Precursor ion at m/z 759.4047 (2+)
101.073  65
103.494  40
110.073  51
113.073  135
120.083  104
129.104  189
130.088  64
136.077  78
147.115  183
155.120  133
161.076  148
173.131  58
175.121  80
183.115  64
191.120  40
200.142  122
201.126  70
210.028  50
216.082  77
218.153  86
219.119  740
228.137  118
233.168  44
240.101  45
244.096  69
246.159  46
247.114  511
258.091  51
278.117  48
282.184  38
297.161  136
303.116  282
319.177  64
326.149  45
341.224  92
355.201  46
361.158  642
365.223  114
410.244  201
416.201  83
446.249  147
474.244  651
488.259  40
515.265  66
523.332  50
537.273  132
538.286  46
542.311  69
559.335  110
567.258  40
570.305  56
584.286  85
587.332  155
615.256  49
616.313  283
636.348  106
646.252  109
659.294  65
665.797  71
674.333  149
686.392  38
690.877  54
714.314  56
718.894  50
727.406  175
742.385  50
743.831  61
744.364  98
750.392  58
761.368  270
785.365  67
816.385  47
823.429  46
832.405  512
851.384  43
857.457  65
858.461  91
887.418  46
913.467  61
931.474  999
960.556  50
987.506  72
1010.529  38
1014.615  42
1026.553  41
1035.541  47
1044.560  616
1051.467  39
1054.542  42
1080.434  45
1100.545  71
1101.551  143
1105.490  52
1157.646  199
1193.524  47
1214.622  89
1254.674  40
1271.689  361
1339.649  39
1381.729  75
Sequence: M(+15.99)VNLIVASHGDFAK
Estimated probability: 99%
Formula: C67H108N18O20S
Precursor error: +15.8 ppm
Share of listed intensity explained: 66%
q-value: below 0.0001
Measured neutral mass: 1516.795 Da
Order taken from the database: M1-V2, G10-D11
Interpreted peaks: 110.073 -> immonium H; 120.083 -> immonium F; 129.104 -> y1-H2O; 130.088 -> y1-NH3; 147.115 -> y1; 183.115 -> b2-CH4SO; 200.142 -> y2-H2O; 201.126 -> y2-NH3; 218.153 -> y2; 219.119 -> a2; 228.137 -> int(NL); 247.114 -> b2; 297.161 -> b3-CH4SO; 341.224 -> int(NLI); 361.158 -> b3; 365.223 -> y3; 410.244 -> b4-CH4SO; 446.249 -> a4; 474.244 -> b4; 523.332 -> b5-CH4SO; 537.273 -> y5; 559.335 -> a5; 570.305 -> b5-NH3; 587.332 -> b5; 636.348 -> y12^2; 674.333 -> y6; 686.392 -> b6; 727.406 -> parent-CH4SO^2; 750.392 -> parent-H2O^2; 761.368 -> y7; 832.405 -> y8; 913.467 -> y9-H2O; 931.474 -> y9; 1026.553 -> y10-H2O; 1044.560 -> y10; 1157.646 -> y11; 1254.674 -> y12-NH3; 1271.689 -> y12

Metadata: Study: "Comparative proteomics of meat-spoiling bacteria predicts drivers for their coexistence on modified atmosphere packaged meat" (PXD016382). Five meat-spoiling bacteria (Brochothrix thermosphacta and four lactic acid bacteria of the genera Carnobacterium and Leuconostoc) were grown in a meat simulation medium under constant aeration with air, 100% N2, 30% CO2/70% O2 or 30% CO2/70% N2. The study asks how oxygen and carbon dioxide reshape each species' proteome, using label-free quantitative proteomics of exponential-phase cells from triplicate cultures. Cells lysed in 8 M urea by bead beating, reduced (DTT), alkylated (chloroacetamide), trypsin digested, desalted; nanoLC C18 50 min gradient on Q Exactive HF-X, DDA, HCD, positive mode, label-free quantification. Sample details: material: bacterial cells; medium: meat simulation medium; time: exponential growth phase. The protein sample was treated with trypsin for digestion. MS2 spectra: HCD, acquired on Q Exactive HF-X.